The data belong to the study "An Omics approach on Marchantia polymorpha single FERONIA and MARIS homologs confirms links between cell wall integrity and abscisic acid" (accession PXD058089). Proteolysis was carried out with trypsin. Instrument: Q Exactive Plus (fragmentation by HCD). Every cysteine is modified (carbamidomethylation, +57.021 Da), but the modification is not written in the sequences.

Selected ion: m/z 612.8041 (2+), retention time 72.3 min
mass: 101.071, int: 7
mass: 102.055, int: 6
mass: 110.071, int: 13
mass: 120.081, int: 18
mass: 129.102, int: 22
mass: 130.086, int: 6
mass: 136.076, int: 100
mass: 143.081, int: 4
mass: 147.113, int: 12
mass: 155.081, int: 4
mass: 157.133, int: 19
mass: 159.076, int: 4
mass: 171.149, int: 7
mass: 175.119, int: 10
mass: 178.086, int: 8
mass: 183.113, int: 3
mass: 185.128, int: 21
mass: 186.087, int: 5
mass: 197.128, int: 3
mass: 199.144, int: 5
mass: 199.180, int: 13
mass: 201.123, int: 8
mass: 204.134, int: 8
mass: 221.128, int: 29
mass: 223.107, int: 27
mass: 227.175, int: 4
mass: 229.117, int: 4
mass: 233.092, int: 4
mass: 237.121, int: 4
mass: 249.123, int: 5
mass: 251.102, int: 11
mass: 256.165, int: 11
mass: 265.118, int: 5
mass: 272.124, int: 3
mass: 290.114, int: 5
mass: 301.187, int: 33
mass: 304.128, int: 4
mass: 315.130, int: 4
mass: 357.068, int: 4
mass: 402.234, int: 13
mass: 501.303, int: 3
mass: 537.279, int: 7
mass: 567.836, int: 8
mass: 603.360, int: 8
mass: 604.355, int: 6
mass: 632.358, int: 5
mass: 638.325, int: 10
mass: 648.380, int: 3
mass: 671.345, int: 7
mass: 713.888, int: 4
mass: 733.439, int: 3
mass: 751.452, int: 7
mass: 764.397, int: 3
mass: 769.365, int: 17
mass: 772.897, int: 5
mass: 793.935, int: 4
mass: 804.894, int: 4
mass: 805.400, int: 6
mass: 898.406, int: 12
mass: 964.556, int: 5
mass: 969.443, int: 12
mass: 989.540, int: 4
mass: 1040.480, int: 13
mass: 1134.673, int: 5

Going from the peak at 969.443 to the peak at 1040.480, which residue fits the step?
The match is alanine (A): gap 71.037, residue mass 71.037.

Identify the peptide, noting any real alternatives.
* ALAAEMTSAFGR, 0.99

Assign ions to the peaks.
y1 (175.119), y5 (537.279), y6 (638.325), y7 (769.365), y8 (898.406), y9 (969.443), y10 (1040.480), b2 (185.128), b3 (256.165), a2 (157.133), AAE internal (272.124), imm(E) (102.055), imm(F) (120.081)
Further peaks fit a co-eluting peptide: YSGTYEGLNVHIVTPGK, charge 3, m/z 612.31; its peaks: y1 (147.113), y2 (204.134), b2 (251.102), y3 (301.187), y4 (402.234), y5 (501.303), y9 (964.556)